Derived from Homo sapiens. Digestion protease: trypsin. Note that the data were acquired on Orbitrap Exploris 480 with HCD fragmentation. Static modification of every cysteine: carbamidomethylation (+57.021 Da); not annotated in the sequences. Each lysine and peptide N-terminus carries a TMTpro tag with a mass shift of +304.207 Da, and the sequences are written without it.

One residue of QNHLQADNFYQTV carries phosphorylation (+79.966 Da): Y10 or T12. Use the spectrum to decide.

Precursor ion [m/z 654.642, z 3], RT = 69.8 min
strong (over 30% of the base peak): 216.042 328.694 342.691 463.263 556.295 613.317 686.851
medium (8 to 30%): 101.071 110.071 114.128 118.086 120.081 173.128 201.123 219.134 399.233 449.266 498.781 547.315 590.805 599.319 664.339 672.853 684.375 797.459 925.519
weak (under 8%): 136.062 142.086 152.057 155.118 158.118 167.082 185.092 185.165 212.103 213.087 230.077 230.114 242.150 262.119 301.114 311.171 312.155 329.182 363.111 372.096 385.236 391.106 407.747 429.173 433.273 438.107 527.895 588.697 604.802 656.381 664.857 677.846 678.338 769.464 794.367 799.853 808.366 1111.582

Judged by y2+ at 219.134 and b10++ at 808.366, the fit is to Y10 and not to T12. Modified at Y10: QNHLQADNFY[Phospho]QTV.

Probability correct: 0.99
Interpreted peaks: 101.071 imm(Q), 110.071 imm(H), 118.086 y1+, 120.081 imm(F), 201.123 y2-H2O+, 212.103 internal-QT-H2O, 216.042 imm(Y(ph)), 219.134 y2+, 230.077 internal-DN, 230.114 internal-QT, 242.150 internal-LQ, 262.119 internal-NF, 301.114 internal-ADN, 329.182 y3-H2O+, 342.691 b3++, 363.111 internal-FY[Phospho]-CO, 372.096 internal-Y[Phospho]Q, 391.106 internal-FY[Phospho], 399.233 b4++, 429.173 internal-QADN, 433.273 b1+, 463.263 b5++, 498.781 b6++, 547.315 b2+, 556.295 b7++, 604.802 b8-NH3++, 613.317 b8++, 656.381 a3+, 677.846 b9-H2O++, 678.338 b9-NH3++, 684.375 b3+, 686.851 b9++, 769.464 a4+, 797.459 b4+, 799.853 b10-NH3++, 808.366 b10++, 925.519 b5+, 1111.582 b7+